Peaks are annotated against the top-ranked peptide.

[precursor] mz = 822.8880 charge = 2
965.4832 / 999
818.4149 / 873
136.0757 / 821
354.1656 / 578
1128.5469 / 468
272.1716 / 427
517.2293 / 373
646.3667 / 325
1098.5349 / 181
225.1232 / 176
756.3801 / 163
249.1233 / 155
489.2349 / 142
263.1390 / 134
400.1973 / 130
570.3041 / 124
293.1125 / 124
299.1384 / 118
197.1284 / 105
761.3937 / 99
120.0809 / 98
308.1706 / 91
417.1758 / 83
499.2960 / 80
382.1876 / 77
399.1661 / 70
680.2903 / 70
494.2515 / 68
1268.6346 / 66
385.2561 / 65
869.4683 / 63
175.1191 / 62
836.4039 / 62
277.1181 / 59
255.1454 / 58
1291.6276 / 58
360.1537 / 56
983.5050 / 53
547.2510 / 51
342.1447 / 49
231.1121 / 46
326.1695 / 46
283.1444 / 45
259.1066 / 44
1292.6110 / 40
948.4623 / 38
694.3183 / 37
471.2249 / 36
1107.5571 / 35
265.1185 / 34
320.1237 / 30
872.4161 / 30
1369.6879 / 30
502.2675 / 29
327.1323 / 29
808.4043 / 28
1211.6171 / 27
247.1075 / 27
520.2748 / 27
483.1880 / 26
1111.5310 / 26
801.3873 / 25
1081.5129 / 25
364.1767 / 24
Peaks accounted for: 120.0809 imm(F), 136.0757 imm(Y), 175.1191 y_1, 197.1284 a_2, 225.1232 b_2, 255.1454 y_2-NH3, 265.1185 int EY-CO, 272.1716 y_2, 293.1125 int EY, 299.1384 int YY-CO, 320.1237 int FGD, 326.1695 a_3, 327.1323 int YY, 354.1656 b_3, 385.2561 y_3, 483.1880 int YFGD, 489.2349 a_4, 499.2960 y_4, 517.2293 b_4, 646.3667 y_5, 680.2903 b_5, 761.3937 y_6, 801.3873 y_7-NH3, 818.4149 y_7, 948.4623 y_8-NH3, 965.4832 y_8, 1128.5469 y_9
Top candidate: (pyro)-QIEYYFGDFNLPR
Certainty: 0.99
Next best: none in contention
Modified residues: cyclisation to pyroglutamate on the N-terminus
Species: Homo sapiens
Observed mass: 1643.761 Da
Order not shown by the fragments: Q1-I2

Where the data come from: The specimen is from Homo sapiens. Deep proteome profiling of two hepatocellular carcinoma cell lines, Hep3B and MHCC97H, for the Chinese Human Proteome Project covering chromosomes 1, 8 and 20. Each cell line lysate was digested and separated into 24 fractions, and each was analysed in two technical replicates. Sample details: run type: fraction series; strain: Hep3B; material: cells; health: hepatocellular carcinoma; method: Q Exactive, data-dependent LC-MS/MS; fraction: fraction 13. Tandem mass spectra were obtained by HCD.